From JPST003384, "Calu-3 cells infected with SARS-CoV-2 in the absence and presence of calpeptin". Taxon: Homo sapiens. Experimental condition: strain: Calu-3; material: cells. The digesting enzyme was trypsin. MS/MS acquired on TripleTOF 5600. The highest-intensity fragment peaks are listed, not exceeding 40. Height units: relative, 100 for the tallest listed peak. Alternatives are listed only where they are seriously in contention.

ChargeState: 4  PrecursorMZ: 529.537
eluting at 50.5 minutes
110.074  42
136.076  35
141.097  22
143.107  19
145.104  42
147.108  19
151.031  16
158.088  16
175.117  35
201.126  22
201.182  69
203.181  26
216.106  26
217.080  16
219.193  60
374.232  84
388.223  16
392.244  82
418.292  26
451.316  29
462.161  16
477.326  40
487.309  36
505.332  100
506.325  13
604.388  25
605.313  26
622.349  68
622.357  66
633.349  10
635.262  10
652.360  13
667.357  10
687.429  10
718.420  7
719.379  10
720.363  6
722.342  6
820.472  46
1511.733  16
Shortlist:
- [iTRAQ8plex]-SIVTDLVSQMDPHGRR, probability 0.90
Formula: C82[13C]7H151N28[15N]O28S
Theoretical neutral mass: 2114.1209 Da
Explained intensity: 44%
Bonds covered: 6 of 15
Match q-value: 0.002
Protein: Dynamin-like GTPase OPA1, mitochondrial (OPA1, O60313)
Species: Homo sapiens
Observed mass: 2114.119 Da
Peaks accounted for:
110.07: immonium H
175.12: y1
217.08: internal TD
392.24: b1
462.16: internal SQMD
477.33: a2
487.31: b2-H2O
505.33: b2
604.39: b3
622.35: y5
687.43: b4-H2O
719.38: y6-H2O
720.36: y6-NH3
820.47: b5
1511.73: y13